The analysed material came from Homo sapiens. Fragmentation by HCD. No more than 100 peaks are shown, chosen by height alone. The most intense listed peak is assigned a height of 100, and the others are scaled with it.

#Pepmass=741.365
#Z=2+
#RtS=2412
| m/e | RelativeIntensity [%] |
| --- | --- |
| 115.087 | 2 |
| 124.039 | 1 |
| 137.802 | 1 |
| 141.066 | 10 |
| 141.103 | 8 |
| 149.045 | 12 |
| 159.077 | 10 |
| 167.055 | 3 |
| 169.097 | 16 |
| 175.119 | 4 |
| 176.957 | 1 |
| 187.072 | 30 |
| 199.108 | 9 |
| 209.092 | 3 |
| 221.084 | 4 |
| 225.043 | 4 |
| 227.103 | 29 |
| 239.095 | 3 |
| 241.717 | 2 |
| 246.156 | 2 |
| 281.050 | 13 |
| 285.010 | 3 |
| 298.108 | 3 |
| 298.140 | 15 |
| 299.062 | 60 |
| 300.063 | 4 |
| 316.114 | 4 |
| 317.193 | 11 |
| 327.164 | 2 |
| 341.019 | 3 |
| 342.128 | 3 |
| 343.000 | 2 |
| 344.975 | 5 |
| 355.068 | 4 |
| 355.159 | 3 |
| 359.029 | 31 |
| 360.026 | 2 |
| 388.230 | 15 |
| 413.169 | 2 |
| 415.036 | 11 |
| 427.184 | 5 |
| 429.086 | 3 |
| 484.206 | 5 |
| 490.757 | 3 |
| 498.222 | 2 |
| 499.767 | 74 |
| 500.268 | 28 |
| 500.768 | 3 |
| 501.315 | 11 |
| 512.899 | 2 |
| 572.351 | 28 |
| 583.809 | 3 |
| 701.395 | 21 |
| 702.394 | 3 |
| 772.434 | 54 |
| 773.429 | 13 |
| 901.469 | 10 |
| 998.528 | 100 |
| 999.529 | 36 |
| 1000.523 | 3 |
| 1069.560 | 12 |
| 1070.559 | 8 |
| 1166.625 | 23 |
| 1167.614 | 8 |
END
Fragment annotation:
175.119 y1 +R
246.156 y2 +A
317.193 y3 +A
388.230 y4 +A
501.315 y5 +L
572.351 y6 +A
701.395 y7 +E
772.434 y8 +A
901.469 y9 +E
998.528 y10 +P
499.767 y10++
1069.560 y11 +A
1166.625 y12 +P
583.809 y12++
187.072 b2 +GE
316.114 b3 +E
413.169 b4 +P
484.206 b5 +A
490.757 y10-H2O++
298.108 b3-H2O
159.077 a2
141.103 int PA-CO
169.097 int PA
199.108 int EP-CO
209.092 int EP-H2O
227.103 int EP
298.140 int EPA
427.184 int EEPA
498.222 int PEAEA
500.268 y10++ isotope
500.768 y10++ 2nd isotope
702.394 y7 isotope
999.529 y10 isotope
1070.559 y11 isotope
Leading candidate: GEEPAPEAEALAAAR
P(correct): 99%
Modifications: none
Elemental formula: C62H100N18O24
Calculated mass: 1480.7158 Da
Matched intensity: 73%
Bond coverage: 13 of 14
Taxon: Homo sapiens
Measured neutral mass: 1480.715 Da